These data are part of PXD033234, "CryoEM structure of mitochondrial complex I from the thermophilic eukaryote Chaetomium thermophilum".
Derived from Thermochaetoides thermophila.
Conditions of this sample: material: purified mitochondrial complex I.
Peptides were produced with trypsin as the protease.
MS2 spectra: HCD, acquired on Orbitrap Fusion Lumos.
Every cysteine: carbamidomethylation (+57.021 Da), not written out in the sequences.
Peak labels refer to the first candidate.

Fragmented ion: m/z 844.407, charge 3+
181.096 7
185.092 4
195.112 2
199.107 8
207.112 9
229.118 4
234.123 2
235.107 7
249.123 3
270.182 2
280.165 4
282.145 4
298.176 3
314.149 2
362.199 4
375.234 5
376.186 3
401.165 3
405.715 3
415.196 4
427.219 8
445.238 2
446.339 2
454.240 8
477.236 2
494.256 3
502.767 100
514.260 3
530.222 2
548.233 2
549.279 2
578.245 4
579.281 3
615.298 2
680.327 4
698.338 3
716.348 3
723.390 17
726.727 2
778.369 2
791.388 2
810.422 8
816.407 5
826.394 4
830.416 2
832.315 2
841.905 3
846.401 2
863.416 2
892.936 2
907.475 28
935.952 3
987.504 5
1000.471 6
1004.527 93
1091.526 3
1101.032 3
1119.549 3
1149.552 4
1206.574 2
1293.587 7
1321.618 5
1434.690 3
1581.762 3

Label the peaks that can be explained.
int. PT-H2O = 181.096, int. SP = 185.092, int. PP = 195.112, int. PT = 199.107, a2+ = 207.112, int. VE = 229.118, b2+ = 235.107, int. TF = 249.123, int. PTV-H2O = 280.165, int. PPS = 282.145, int. PTV = 298.176, b3-H2O+ = 314.149, y6++ = 362.199, y3+ = 375.234, int. FLD = 376.186, y7++ = 405.715, b4-H2O+ = 415.196, int. PTVE = 427.219, y8-H2O++ = 445.238, y8++ = 454.240, int. TFLD = 477.236, y9-NH3++ = 494.256, y9++ = 502.767, b5-H2O+ = 514.260, int. PNHSL = 549.279, int. PTVEST = 615.298, y6+ = 723.390, y14++ = 791.388, y7+ = 810.422, y15++ = 841.905, y8+ = 907.475, y17++ = 935.952, y9-NH3+ = 987.504, y18++ = 1000.471, y9+ = 1004.527, y20-H2O++ = 1091.526, y10+ = 1119.549, y11+ = 1206.574, y12+ = 1321.618, y13+ = 1434.690, y14+ = 1581.762

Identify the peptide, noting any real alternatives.
FSPTVESTTFLDSDPPSPNHSLR (0.99)

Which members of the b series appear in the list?
b2.